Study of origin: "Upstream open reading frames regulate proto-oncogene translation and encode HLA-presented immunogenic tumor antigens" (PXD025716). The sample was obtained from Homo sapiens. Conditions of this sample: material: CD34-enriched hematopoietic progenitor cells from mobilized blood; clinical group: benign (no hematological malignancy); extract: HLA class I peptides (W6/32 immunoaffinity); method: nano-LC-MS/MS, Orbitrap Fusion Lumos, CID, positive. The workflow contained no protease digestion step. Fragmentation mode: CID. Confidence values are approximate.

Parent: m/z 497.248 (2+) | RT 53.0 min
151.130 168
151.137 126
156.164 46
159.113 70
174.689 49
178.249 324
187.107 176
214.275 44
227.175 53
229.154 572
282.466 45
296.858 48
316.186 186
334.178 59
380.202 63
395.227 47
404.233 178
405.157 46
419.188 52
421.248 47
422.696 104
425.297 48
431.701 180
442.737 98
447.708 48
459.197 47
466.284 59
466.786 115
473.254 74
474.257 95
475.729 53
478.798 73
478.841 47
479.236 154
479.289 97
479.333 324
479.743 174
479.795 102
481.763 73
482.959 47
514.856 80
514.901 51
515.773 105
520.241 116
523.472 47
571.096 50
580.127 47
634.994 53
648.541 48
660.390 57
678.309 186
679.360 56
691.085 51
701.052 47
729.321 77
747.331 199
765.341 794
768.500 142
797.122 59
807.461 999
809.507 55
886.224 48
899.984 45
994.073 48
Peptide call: SPFSTSASPL
P(correct): 90%
Formula: C44H68N10O16 | Monoisotopic mass: 992.4815 Da | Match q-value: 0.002 | From protein: Exportin-1 (XPO1, O14980) | Measured neutral mass: 992.481 Da | Order not shown by the fragments: S1-S4, S6-A7, P9-L10
Fragment assignments:
151.130 168 ?
151.137 126 ?
156.164 46 ?
159.113 70 ?
174.689 49 ?
178.249 324 ?
187.107 176 ?
214.275 44 ?
227.175 53 ?
229.154 572 y2
282.466 45 ?
296.858 48 ?
316.186 186 y3
334.178 59 ?
380.202 63 ?
395.227 47 ?
404.233 178 ?
405.157 46 ?
419.188 52 b4
421.248 47 ?
422.696 104 ?
425.297 48 ?
431.701 180 ?
442.737 98 ?
447.708 48 ?
459.197 47 ?
466.284 59 ?
466.786 115 ?
473.254 74 ?
474.257 95 y5
475.729 53 ?
478.798 73 ?
478.841 47 ?
479.236 154 ?
479.289 97 ?
479.333 324 ?
479.743 174 ?
479.795 102 ?
481.763 73 ?
482.959 47 ?
514.856 80 ?
514.901 51 ?
515.773 105 ?
520.241 116 b5
523.472 47 ?
571.096 50 ?
580.127 47 ?
634.994 53 ?
648.541 48 ?
660.390 57 ?
678.309 186 b7
679.360 56 ?
691.085 51 ?
701.052 47 ?
729.321 77 ?
747.331 199 b8-H2O
765.341 794 b8
768.500 142 ?
797.122 59 ?
807.461 999 ?
809.507 55 ?
886.224 48 ?
899.984 45 ?
994.073 48 ?